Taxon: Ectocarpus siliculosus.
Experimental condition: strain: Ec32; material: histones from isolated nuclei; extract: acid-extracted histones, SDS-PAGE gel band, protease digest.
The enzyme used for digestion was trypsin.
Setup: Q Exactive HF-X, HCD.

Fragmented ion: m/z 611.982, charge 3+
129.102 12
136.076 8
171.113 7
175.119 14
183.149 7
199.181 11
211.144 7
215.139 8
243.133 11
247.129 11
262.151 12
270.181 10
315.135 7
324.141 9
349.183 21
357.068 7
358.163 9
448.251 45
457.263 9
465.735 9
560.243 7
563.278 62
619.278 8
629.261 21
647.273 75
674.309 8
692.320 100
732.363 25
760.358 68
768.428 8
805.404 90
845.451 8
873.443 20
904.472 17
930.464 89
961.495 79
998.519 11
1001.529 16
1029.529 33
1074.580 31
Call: DRSSNSILGVLEDVSSR
Est. probability: 99%
PTMs: none
Matched intensity: 89%
Bond coverage: 12 of 16
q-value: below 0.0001
Stretches of unproven order: D1-N5
Peaks accounted for:
129.102 12 unassigned
136.076 8 unassigned
171.113 7 internal LG
175.119 14 y1
183.149 7 unassigned
199.181 11 unassigned
211.144 7 unassigned
215.139 8 internal LE-CO
243.133 11 internal LE
247.129 11 unassigned
262.151 12 y2
270.181 10 internal LGV
315.135 7 b6-H2O++
324.141 9 b6++
349.183 21 y3
357.068 7 unassigned
358.163 9 internal LED
448.251 45 y4
457.263 9 unassigned
465.735 9 b9++
560.243 7 b5
563.278 62 y5
619.278 8 a6
629.261 21 b6-H2O
647.273 75 b6
674.309 8 y6-H2O
692.320 100 y6
732.363 25 a7
760.358 68 b7
768.428 8 unassigned
805.404 90 y7
845.451 8 a8
873.443 20 b8
904.472 17 y8
930.464 89 b9
961.495 79 y9
998.519 11 unassigned
1001.529 16 unassigned
1029.529 33 b10
1074.580 31 y10